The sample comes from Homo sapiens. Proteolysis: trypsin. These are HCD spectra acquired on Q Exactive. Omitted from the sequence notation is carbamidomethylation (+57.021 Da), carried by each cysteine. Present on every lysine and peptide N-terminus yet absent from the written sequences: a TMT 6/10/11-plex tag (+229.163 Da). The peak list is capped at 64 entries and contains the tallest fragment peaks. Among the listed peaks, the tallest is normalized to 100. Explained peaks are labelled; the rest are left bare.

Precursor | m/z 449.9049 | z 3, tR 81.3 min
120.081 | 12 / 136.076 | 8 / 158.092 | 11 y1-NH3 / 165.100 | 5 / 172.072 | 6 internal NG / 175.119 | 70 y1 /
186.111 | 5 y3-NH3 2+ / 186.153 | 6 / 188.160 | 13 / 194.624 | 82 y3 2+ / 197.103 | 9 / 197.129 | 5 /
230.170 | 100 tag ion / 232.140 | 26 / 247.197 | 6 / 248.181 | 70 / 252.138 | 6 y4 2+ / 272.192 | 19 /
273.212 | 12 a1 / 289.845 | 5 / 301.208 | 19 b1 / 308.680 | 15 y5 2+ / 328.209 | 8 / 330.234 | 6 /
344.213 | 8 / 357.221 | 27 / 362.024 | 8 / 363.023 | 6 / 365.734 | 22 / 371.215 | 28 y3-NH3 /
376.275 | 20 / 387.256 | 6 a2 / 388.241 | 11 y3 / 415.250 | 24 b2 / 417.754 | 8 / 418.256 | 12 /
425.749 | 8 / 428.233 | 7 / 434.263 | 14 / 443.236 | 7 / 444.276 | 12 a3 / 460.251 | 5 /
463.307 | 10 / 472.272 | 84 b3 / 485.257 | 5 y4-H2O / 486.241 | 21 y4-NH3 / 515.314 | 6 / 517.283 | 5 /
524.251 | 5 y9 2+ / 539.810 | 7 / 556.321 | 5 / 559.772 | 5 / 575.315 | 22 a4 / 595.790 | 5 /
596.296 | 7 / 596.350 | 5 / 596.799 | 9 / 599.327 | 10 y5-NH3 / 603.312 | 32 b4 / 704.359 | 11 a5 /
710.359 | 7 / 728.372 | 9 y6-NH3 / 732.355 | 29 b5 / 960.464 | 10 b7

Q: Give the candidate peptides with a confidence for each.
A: ANGMELDGRR (99%)

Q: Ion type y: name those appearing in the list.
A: y1, y3, y4, y5 and y9.